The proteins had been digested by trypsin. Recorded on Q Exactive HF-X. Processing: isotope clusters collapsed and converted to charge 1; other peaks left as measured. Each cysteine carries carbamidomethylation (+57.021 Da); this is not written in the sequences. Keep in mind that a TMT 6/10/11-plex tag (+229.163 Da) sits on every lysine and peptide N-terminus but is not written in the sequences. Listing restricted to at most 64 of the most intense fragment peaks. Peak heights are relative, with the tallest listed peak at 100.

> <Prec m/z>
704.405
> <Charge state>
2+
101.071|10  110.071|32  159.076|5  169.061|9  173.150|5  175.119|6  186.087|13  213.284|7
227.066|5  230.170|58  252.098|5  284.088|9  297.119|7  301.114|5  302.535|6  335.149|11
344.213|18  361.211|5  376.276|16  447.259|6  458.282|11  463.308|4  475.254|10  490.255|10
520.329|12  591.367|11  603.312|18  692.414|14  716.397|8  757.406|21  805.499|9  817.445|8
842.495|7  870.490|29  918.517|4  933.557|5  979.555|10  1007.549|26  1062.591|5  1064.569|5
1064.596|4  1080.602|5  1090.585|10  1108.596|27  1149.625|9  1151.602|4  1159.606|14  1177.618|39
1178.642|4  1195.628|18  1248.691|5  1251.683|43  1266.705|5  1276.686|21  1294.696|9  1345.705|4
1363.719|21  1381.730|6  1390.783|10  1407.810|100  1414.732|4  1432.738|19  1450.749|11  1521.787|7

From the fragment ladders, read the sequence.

The 2+ precursor at m/z 704.405 corresponds to a neutral mass of 1406.795 Da.

Here is the y series, read from the C-terminus and starting from water plus a proton (19.018):
y1 376.276: +357.258 = K(+229.16)
y2 463.308: +87.032 = S
y3 520.329: +57.021 = G
y4 591.367: +71.038 = A
y5 692.414: +101.047 = T
y6 805.499: +113.085 = L/I
y7 933.557: +128.058 = Q
y8 1064.596: +131.039 = M
Gap between the last y ion and the whole peptide (MH+): 343.21 = N with the terminal +229.16

b series, read from the N-terminus, starting from a proton (1.007):
b1 344.213: +343.206 = N with the terminal +229.16
b2 475.254: +131.041 = M
b3 603.312: +128.058 = Q
b4 716.397: +113.085 = L/I
b5 817.445: +101.048 = T

The match is NMQLTAGSK (calculated mass 1406.796 Da). The steps do not tell L from I, so the letters chosen there are not shown by the ladders.

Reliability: confident, 99%
Ion assignments: 101.07 imm. Q | 230.17 tag ion | 344.21 b1+ | 376.28 y1+ | 447.26 a2+ | 458.28 y7-H2O++ | 463.31 y2+ | 475.25 b2+ | 520.33 y3+ | 591.37 y4+ | 603.31 b3+ | 692.41 y5+ | 716.40 b4+ | 805.50 y6+ | 817.45 b5+ | 933.56 y7+ | 1064.60 y8+ | 1407.81 precursor+